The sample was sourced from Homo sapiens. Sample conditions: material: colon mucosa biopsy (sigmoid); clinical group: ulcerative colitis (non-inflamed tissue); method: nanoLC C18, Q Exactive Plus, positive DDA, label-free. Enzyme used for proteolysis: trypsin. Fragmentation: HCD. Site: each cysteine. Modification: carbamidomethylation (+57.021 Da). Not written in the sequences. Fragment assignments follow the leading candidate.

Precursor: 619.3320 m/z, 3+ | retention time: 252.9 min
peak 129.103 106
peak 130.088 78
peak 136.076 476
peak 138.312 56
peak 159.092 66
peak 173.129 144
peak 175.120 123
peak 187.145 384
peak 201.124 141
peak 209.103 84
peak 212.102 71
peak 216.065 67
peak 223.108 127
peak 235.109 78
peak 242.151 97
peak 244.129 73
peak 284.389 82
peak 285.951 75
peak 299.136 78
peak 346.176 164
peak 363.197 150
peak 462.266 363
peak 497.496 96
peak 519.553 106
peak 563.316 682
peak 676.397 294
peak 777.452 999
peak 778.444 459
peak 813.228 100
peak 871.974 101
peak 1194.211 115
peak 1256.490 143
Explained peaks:
175.120,y1 +R
363.197,y3 +TS
462.266,y4 +V
563.316,y5 +T
676.397,y6 +L
777.452,y7 +T
346.176,b3-H2O
223.108,a2
173.129,internal-SL-CO
201.124,internal-SL
242.151,internal-LQ
136.076,imm(Y)
Ranking:
  YSLQASSQTLTLTVTSR (fairly confident, 90%)
Modified residues: none
Monoisotopic mass: 1854.9687 Da
Precursor error: +2.9 ppm
Share of listed intensity explained: 61%
From protein: Calcium-activated chloride channel regulator 1 (CLCA1, A8K7I4)
Taxon: Homo sapiens
Neutral mass: 1854.974 Da